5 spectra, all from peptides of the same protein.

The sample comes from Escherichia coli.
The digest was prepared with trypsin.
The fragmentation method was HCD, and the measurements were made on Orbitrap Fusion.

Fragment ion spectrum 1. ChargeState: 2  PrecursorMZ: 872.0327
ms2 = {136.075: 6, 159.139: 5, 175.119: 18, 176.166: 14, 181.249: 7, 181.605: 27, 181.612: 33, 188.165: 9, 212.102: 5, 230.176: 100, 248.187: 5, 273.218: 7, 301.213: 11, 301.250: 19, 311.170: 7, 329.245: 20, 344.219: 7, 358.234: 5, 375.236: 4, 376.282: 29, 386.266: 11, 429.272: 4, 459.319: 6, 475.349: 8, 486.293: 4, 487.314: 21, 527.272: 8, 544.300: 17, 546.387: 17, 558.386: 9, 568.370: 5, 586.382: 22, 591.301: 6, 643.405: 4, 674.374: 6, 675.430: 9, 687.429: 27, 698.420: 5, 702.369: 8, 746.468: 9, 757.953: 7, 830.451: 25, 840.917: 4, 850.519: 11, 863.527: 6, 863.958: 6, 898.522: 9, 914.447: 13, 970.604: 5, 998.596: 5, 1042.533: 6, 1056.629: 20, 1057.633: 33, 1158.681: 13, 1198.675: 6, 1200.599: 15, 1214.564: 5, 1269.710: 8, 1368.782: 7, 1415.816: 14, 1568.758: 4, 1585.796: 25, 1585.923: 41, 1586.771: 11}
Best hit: [+229.1629]-VGTVTPNVAEAVK[+229.1629]
Reliability: near certain, 99%
Next best: none found
Fragment annotation: y1+ +K[+229.1629] = 376.282; y2+ +V = 475.349; y3+ +A = 546.387; y4+ +E = 675.430; y5+ +A = 746.468; y8+ +PNV = 1056.629; b1+ +[+229.1629]-V = 329.245; b2+ +G = 386.266; b3+ +T = 487.314; b4+ +V = 586.382; b5+ +T = 687.429; b7+ +PN = 898.522; b4-H2O+ = 568.370; a1+ = 301.250; a3+ = 459.319; a4+ = 558.386; prec-NH3++ = 863.527

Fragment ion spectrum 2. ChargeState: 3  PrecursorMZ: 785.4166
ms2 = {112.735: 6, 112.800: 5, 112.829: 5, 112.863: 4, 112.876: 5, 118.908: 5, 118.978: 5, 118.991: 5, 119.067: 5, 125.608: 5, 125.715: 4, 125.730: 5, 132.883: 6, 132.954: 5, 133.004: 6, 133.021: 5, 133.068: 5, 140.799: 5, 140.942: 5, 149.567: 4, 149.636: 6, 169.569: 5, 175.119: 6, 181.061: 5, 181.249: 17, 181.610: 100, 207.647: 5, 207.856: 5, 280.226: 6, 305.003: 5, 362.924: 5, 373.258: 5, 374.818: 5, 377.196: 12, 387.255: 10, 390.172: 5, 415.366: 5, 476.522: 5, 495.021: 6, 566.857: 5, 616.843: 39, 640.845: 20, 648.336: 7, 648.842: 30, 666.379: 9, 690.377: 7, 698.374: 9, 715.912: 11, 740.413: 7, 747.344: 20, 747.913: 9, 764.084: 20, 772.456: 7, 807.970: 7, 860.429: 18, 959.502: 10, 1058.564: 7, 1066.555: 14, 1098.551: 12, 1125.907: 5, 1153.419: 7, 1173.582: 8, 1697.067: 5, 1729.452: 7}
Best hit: [+229.1629]-K[+229.1629]GEM[+15.9949]NFDVVIASPDAMR
Reliability: near certain, 99%
Next best: none found
Fragment annotation: y1+ +R = 175.119; y3+ +AM = 377.196; y7+ = 747.344; y8+ +I = 860.429; y9+ +V = 959.502; y10+ +V = 1058.564; y11+ +D = 1173.582; b3++ +[+229.1629]-K[+229.1629]GE = 387.255; b7++ = 648.842; b8++ +V = 698.374; b9++ +V = 747.913; prec-CH4SO+++ = 764.084

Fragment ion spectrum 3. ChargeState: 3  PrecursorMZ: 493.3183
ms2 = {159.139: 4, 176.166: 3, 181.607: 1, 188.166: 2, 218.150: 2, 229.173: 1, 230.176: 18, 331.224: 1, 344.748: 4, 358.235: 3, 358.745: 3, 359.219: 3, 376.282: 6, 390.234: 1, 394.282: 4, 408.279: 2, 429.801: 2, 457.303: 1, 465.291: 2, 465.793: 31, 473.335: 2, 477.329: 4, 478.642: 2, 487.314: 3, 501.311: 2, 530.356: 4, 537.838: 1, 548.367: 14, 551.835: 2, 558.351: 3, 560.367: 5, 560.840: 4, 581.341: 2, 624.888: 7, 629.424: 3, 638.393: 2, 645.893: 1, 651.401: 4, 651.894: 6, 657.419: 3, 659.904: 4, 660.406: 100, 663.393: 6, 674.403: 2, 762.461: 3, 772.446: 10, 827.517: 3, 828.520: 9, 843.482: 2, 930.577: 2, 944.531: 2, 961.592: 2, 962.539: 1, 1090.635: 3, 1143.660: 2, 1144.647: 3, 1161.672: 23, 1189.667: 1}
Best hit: [+229.1629]-EK[+229.1629]VDATK[+229.1629]
Reliability: near certain, 99%
Next best: none found
Fragment annotation: y1+ +K[+229.1629] = 376.282; y2+ +T = 477.329; y3+ +A = 548.367; y4+ +D = 663.393; y5+ +V = 762.461; y6++ +K[+229.1629] = 560.367; b1+ +[+229.1629]-E = 359.219; b2++ +K[+229.1629] = 358.745; b3++ +V = 408.279; b4+ +D = 930.577; b4++ = 465.793; b5++ +A = 501.311; b6++ +T = 551.835; y3-H2O+ = 530.356; a1+ = 331.224; prec-H2O+++ = 487.314

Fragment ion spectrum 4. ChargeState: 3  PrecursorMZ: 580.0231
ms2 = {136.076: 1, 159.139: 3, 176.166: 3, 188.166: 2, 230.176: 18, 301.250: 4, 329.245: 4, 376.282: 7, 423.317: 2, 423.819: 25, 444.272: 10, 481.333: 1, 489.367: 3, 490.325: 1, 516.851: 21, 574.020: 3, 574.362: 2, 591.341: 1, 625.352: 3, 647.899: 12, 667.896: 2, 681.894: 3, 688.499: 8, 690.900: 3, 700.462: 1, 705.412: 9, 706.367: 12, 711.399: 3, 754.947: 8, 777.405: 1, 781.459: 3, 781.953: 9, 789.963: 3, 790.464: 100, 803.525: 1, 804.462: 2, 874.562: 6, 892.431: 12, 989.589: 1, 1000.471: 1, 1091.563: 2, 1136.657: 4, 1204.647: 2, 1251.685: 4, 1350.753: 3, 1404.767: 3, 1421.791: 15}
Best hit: [+229.1629]-VDFDADK[+229.1629]LK[+229.1629]
Reliability: near certain, 99%
Next best: none found
Fragment annotation: y1+ +K[+229.1629] = 376.282; y2+ +L = 489.367; y3++ +K[+229.1629] = 423.819; y4++ +D = 481.333; y5++ +A = 516.851; y6++ +D = 574.362; y7++ +F = 647.899; y8++ +D = 705.412; b1+ +[+229.1629]-V = 329.245; b2+ +D = 444.272; b3+ +F = 591.341; b4+ +D = 706.367; b5+ +A = 777.405; b6+ +D = 892.431; b7++ +K[+229.1629] = 625.352; b8++ +L = 681.894; a1+ = 301.250; prec-H2O+++ = 574.020

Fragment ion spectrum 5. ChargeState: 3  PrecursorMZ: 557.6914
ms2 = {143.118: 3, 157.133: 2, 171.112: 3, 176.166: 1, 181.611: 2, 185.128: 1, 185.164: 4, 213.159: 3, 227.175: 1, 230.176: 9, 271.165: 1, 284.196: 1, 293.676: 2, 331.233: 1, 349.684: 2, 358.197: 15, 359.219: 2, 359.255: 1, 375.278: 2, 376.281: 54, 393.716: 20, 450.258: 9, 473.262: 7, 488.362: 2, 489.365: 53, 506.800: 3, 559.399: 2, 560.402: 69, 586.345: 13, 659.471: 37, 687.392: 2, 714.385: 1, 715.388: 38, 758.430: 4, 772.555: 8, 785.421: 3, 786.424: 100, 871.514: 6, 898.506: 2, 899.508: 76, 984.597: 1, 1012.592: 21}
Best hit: [+229.1629]-ENLEALLVALK[+229.1629]
Reliability: near certain, 99%
Next best: none found
Fragment annotation: y1+ +K[+229.1629] = 376.281; y2+ +L = 489.365; y3+ +A = 560.402; y4+ +V = 659.471; y5+ +L = 772.555; b1+ +[+229.1629]-E = 359.219; b2+ +N = 473.262; b3+ +L = 586.345; b4+ +E = 715.388; b5+ +A = 786.424; b6+ +L = 899.508; b7+ +L = 1012.592; y1-NH3+ = 359.255; a4+ = 687.392; a5+ = 758.430; a6+ = 871.514; a7+ = 984.597; int VA-CO = 143.118; int AL-CO = 157.133; int VA = 171.112; int AL = 185.128

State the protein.
Large ribosomal subunit protein uL1 (rplA, P0A7L2).

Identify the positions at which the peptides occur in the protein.
EKVDATK (13-19), KGEMNFDVVIASPDAMR (106-122), VGTVTPNVAEAVK (142-154), VDFDADKLK (178-186), ENLEALLVALK (187-197).

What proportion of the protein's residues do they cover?
Of the 234 residues in the protein, the peptides cover 57, or 24%.